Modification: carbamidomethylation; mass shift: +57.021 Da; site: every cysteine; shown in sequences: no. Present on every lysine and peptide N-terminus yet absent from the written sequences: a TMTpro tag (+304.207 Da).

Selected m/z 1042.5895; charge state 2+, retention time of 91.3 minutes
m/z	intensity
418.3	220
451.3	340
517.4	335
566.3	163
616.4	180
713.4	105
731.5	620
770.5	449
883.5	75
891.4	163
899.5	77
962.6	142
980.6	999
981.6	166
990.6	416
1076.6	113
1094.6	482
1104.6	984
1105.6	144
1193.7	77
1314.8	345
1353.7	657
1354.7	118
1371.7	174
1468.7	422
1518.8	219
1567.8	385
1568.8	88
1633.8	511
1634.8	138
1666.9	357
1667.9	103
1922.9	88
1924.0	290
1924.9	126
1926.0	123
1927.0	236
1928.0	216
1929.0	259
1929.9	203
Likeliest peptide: LVVDCVNPLGFDK [secure]
Chemical formula: C82[13C]14H156N18[15N]4O26S | Calculated mass: 2083.1633 Da | Mass error: +0.6 ppm | Share of listed intensity explained: 85% | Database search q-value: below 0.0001
Ions assigned:
418.3	220	b1
451.3	340	y1
517.4	335	b2
566.3	163	y2
616.4	180	b3
713.4	105	y3
731.5	620	b4
770.5	449	y4
883.5	75	y5
891.4	163	b5
899.5	77	n/a
962.6	142	y6-H2O or a6
980.6	999	y6
981.6	166	y6 iso1
990.6	416	b6
1076.6	113	y7-H2O or a7
1094.6	482	y7
1104.6	984	b7
1105.6	144	b7 iso1
1193.7	77	y8
1314.8	345	b9
1353.7	657	y9
1354.7	118	n/a
1371.7	174	b10
1468.7	422	y10
1518.8	219	b11
1567.8	385	y11
1568.8	88	y11 iso1
1633.8	511	b12
1634.8	138	b12 iso1
1666.9	357	y12
1667.9	103	y12 iso1
1922.9	88	n/a
1924.0	290	n/a
1924.9	126	n/a
1926.0	123	n/a
1927.0	236	n/a
1928.0	216	n/a
1929.0	259	n/a
1929.9	203	n/a

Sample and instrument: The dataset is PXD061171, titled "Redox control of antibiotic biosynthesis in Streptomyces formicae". Organism(s): Streptomyces formicae. Sample conditions: material: whole-cell biomass; medium: SFM agar; time: 5 days growth. Proteins were proteolysed with trypsin. Mass spectrometer Orbitrap Eclipse, fragmentation CID. Low-resolution MS/MS; allow 0.5 m/z on fragment masses.